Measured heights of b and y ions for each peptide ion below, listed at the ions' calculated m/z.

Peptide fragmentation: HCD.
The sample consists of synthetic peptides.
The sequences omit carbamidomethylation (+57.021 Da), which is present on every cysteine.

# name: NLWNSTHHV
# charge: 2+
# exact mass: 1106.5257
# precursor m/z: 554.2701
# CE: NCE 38
idx, ProductMz, RelativeIntensity, ion
1, 118.086, 58, y1+
2, 228.134, 400, b2+
3, 247.130, 78, y4++
4, 255.145, 999, y2+
5, 392.204, 434, y3+
6, 414.214, 105, b3+
7, 493.252, 104, y4+
8, 580.284, 280, y5+
9, 694.327, 540, y6+
10, 880.406, 508, y7+
END

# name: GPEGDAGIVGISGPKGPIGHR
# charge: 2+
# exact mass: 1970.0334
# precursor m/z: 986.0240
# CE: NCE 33
idx, ProductMz, RelativeIntensity, ion
1, 155.081, 102, b2+
2, 175.119, 200, y1+
3, 284.124, 207, b3+
4, 312.178, 57, y2+
5, 341.146, 60, b4+
6, 369.199, 157, y3+
7, 456.173, 214, b5+
8, 503.283, 49, y10++
9, 527.210, 63, b6+
10, 559.825, 23, y11++
11, 579.336, 116, y5+
12, 584.231, 132, b7+
13, 588.336, 74, y12++
14, 636.358, 267, y6+
15, 637.870, 113, y13++
16, 694.412, 25, y14++
17, 697.315, 127, b8+
18, 722.923, 149, y15++
19, 758.441, 309, y16++
20, 796.384, 79, b9+
21, 815.955, 32, y17++
22, 844.466, 158, y18++
23, 853.405, 29, b10+
24, 861.505, 182, y8+
25, 908.987, 22, y19++
26, 918.527, 324, y9+
27, 957.513, 29, y20++
28, 966.489, 35, b11+
29, 1005.559, 666, y10+
30, 1118.643, 161, y11+
31, 1175.664, 999, y12+
32, 1274.733, 812, y13+
33, 1335.690, 23, b15+
34, 1387.817, 82, y14+
35, 1392.712, 19, b16+
36, 1444.838, 227, y15+
37, 1515.875, 83, y16+
38, 1630.902, 19, y17+
39, 1687.924, 26, y18+
40, 1796.929, 38, b20+
41, 1816.966, 25, y19+
END

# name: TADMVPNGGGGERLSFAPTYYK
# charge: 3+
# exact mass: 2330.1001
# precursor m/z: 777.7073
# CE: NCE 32
idx, ProductMz, RelativeIntensity, ion
1, 147.113, 167, y1+
2, 173.092, 187, b2+
3, 288.119, 836, b3+
4, 310.176, 241, y2+
5, 419.159, 162, b4+
6, 473.239, 75, y3+
7, 518.228, 48, b5+
8, 574.287, 39, y4+
9, 671.340, 313, y5+
10, 742.377, 54, y6+
11, 801.899, 66, y15++
12, 858.921, 79, y16++
13, 889.445, 37, y7+
14, 907.447, 999, y17++
15, 956.981, 120, y18++
16, 1022.501, 35, y19++
17, 1080.015, 65, y20++
18, 1089.562, 46, y9+
END

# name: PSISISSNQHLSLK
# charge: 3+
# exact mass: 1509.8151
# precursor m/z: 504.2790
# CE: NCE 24
idx, ProductMz, RelativeIntensity, ion
1, 147.113, 182, y1+
2, 185.092, 364, b2+
3, 260.197, 52, y2+
4, 298.176, 66, b3+
5, 299.190, 15, y5++
6, 347.229, 116, y3+
7, 385.208, 88, b4+
8, 420.240, 24, y7++
9, 460.313, 79, y4+
10, 463.756, 59, y8++
11, 507.272, 352, y9++
12, 526.262, 61, b10++
13, 563.814, 160, y10++
14, 582.804, 32, b11++
15, 597.372, 150, y5+
16, 607.330, 693, y11++
17, 626.320, 77, b12++
18, 663.872, 590, y12++
19, 707.388, 999, y13++
20, 725.430, 71, y6+
21, 839.473, 32, y7+
22, 926.505, 80, y8+
23, 1013.537, 204, y9+
24, 1213.654, 54, y11+
END

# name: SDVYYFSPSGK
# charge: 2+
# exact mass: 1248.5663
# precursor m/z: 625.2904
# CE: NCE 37
idx, ProductMz, RelativeIntensity, ion
1, 147.113, 30, y1+
2, 203.066, 363, b2+
3, 204.134, 171, y2+
4, 291.166, 163, y3+
5, 302.135, 298, b3+
6, 388.219, 999, y4+
7, 393.195, 4, y7++
8, 465.198, 24, b4+
9, 475.251, 424, y5+
10, 622.320, 306, y6+
11, 785.383, 311, y7+
12, 948.446, 191, y8+
13, 1047.515, 20, y9+
END

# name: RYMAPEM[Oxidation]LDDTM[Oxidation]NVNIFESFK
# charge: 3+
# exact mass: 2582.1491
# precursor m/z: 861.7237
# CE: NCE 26
idx, ProductMz, RelativeIntensity, ion
1, 147.113, 258, y1+
2, 294.181, 171, y2+
3, 381.213, 403, y3+
4, 448.194, 222, b7++
5, 451.212, 240, b3+
6, 510.256, 342, y4+
7, 522.249, 999, b4+
8, 657.324, 453, y5+
9, 670.286, 300, b11++
10, 748.345, 315, b6+
11, 770.408, 265, y6+
12, 850.360, 435, b14++
13, 884.451, 923, y7+
14, 895.380, 286, b7+
15, 983.520, 501, y8+
16, 1008.464, 158, b8+
17, 1031.461, 149, y17++
18, 1097.563, 404, y9+
19, 1123.491, 165, b9+
20, 1244.598, 224, y10+
END

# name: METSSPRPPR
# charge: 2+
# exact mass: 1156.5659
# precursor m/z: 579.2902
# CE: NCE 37
idx, ProductMz, RelativeIntensity, ion
1, 175.119, 867, y1+
2, 261.090, 892, b2+
3, 311.693, 209, y5++
4, 355.209, 146, y6++
5, 362.138, 197, b3+
6, 369.224, 870, y3+
7, 449.249, 999, y8++
8, 513.770, 322, y9++
9, 789.356, 416, b7+
10, 897.490, 172, y8+
11, 983.461, 251, b9+
END

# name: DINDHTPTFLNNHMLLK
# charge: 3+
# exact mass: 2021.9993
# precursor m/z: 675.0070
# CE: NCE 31
idx, ProductMz, RelativeIntensity, ion
1, 147.113, 814, y1+
2, 229.118, 277, b2+
3, 260.197, 418, y2+
4, 343.161, 56, b3+
5, 373.281, 121, y3+
6, 435.237, 215, y7++
7, 491.779, 204, y8++
8, 504.321, 270, y4+
9, 565.313, 62, y9++
10, 595.247, 211, b5+
11, 641.380, 279, y5+
12, 664.363, 250, y11++
13, 696.295, 633, b6+
14, 714.887, 239, y12++
15, 755.423, 277, y6+
16, 760.350, 510, b13++
17, 825.870, 348, b14++
18, 869.466, 999, y7+
19, 882.412, 496, b15++
20, 894.395, 495, b8+
21, 897.951, 240, y15++
22, 1041.464, 463, b9+
23, 1129.619, 91, y9+
24, 1327.719, 251, y11+
END

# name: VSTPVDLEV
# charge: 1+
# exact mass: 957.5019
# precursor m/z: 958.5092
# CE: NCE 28
idx, ProductMz, RelativeIntensity, ion
1, 247.129, 52, y2+
2, 288.155, 24, b3+
3, 385.208, 77, b4+
4, 475.240, 38, y4+
5, 484.277, 78, b5+
6, 599.304, 120, b6+
7, 671.361, 999, y6+
8, 712.388, 118, b7+
9, 772.409, 191, y7+
10, 841.430, 128, b8+
END